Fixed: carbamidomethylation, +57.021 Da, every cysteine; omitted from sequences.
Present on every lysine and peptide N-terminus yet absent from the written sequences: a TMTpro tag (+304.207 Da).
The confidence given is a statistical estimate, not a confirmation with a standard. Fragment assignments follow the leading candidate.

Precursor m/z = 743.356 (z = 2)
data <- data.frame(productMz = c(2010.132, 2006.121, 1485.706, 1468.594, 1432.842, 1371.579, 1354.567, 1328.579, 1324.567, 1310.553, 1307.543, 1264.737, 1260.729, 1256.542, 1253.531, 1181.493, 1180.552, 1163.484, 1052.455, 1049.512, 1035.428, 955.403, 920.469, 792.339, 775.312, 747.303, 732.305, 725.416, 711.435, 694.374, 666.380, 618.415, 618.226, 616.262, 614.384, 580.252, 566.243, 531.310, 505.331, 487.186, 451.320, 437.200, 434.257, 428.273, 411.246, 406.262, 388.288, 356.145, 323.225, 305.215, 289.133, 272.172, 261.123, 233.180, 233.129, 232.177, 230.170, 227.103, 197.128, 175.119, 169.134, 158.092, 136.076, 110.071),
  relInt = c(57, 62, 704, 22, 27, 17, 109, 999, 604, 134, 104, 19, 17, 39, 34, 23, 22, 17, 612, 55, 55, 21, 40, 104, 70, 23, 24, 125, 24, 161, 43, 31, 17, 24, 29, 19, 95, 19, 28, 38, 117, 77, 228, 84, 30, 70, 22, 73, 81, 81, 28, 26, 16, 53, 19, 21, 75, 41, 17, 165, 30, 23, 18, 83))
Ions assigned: [(175.119, "y1"), (437.200, "y3"), (566.243, "y4"), (792.339, "y6"), (955.403, "y7"), (1052.455, "y8"), (434.257, "b1"), (531.310, "b2"), (694.374, "b3"), (920.469, "b5"), (1049.512, "b6"), (1180.552, "b7"), (158.092, "y1-NH3"), (289.133, "y2-NH3"), (775.312, "y6-NH3"), (1035.428, "y8-NH3"), (406.262, "a1"), (666.380, "a3"), (1485.706, "precursor"), (356.145, "internal PEE"), (487.186, "internal PEEM"), (616.262, "internal PYPEE"), (618.226, "internal PEEMM"), (747.303, "internal PYPEEM"), (136.076, "Imm-Y"), (305.215, "whole tag")]
Top candidate: EPYPEEMMR (very strong)
Formula: C58[13C]7H101N13[15N]2O20S2 | Calculated mass: 1484.6964 Da | Matched intensity: 47% | Source protein: Tight junction protein ZO-1 (Tjp1, A0A0G2K2P5) | Location: 1006-1014 | Observed mass: 1484.697 Da

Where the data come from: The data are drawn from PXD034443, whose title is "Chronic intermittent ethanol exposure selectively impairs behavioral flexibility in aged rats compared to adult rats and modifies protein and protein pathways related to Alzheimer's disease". The sample under study is from Rattus norvegicus. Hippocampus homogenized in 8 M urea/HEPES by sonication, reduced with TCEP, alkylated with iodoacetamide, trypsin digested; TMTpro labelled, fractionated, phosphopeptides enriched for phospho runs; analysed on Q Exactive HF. Sample details: material: hippocampus; time: aged (70 weeks old at start); tmt mix: ethanol gavage and water gavage rats; fraction: 9. Proteins were digested with trypsin. Recorded on Q Exactive HF.